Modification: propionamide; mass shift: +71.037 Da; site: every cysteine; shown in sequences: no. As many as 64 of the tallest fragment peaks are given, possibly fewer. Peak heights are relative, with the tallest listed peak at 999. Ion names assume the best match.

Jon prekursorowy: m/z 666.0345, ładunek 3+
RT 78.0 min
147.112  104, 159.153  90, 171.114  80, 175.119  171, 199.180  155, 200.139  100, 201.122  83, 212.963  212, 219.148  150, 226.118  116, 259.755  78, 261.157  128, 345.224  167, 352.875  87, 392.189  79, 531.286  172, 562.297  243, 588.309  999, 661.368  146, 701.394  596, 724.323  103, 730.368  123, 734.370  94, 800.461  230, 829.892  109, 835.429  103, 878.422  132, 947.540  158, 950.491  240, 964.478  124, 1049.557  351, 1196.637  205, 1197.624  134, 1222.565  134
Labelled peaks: {"y1 +R": 175.12, "y3 +GL": 345.22, "y5 +GE": 531.29, "y6 +G": 588.31, "y7 +L": 701.39, "y8 +V": 800.46, "y9 +F": 947.54, "b10": 950.49, "b11 +V": 1049.56, "b12 +F": 1196.64, "a2": 199.18, "int(LG)": 171.11}
Match: LLGPPDTQGAVFVLGGEGLR
Probability correct: 90%
Mods: none | Elemental formula: C90H146N24O27 | Monoisotopic mass: 1995.0789 Da | Precursor mass error: +1.4 ppm | Intensity explained: 57% | Backbone bonds with an ion: 8 of 19 | Residues whose order the peaks leave open: L1-A10, G16-E17, G18-L19

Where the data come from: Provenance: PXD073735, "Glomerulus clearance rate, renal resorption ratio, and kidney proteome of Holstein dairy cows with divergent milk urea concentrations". The material is from Bos taurus. Digested with trypsin. Measured on Q Exactive HF.